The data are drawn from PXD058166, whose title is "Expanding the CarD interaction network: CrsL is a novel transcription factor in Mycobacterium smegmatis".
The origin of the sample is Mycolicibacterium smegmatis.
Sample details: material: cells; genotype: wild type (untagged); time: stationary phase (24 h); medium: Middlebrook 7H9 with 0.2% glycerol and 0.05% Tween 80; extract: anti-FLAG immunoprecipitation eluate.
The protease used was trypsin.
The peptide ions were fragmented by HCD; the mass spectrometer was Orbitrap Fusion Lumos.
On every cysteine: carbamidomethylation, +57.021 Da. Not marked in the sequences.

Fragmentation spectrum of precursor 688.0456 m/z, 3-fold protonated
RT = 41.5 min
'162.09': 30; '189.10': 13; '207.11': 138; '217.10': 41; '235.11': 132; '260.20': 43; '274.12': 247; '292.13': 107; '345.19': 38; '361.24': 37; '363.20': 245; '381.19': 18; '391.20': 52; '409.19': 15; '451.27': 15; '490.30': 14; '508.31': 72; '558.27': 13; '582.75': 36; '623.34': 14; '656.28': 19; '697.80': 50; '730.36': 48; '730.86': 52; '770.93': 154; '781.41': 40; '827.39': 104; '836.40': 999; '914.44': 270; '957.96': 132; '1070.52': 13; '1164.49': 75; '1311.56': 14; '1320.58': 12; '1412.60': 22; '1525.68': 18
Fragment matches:
y(3) +YLR: 451.27
y(14)²⁺: 770.93
b(4): 409.19
a(4): 381.19
Peptide call: FGGFIPGIRPGKPTADYLR - 60% / anything else - 40%
Neutral mass: 2061.115 Da